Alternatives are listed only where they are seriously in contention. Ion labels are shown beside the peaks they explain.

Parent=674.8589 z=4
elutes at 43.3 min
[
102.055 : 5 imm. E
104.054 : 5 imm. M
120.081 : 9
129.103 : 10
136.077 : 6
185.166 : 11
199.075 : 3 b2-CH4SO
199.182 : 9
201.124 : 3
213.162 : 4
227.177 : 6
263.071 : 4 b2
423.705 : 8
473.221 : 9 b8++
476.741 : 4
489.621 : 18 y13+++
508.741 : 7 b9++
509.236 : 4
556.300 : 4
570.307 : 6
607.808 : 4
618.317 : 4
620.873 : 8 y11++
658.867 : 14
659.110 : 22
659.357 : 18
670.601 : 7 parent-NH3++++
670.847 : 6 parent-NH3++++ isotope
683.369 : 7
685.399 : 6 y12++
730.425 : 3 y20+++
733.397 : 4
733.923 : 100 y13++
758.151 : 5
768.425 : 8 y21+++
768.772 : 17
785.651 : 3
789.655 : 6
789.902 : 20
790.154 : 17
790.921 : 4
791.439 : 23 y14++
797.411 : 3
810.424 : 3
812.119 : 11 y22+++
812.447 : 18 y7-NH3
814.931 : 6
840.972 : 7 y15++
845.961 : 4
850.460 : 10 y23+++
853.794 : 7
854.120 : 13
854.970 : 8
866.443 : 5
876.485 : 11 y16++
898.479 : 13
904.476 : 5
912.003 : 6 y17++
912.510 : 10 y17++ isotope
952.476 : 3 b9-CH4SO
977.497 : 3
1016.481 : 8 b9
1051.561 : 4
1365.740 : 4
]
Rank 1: M[+15.9949]DMNRPLAAVDPEIARAIELELGR (confidence 0.85); or MDM[+15.9949]NRPLAAVDPEIARAIELELGR (confidence 0.05)
Mods: oxidation on M1 | Monoisotopic mass: 2695.3786 Da | Error: +10.3 ppm | Backbone bonds with an ion: 11 of 23 | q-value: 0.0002 | Protein: Serine hydroxymethyltransferase (glyA, A0A1M6HMU9) | Protein positions: 1-24 | Residues whose order the peaks leave open: R5-L7, I14-R24

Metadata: The sample originates from Desulfofundulus sp. TPOSR. Sample details: strain: TPOSR (DSM 110707); genome: GCF_011393055.1; material: cells; treatment: lactate (20 mM) as electron donor; time: mid-exponential phase. Protease used: trypsin. Run on Orbitrap Exploris 480, fragmented with HCD.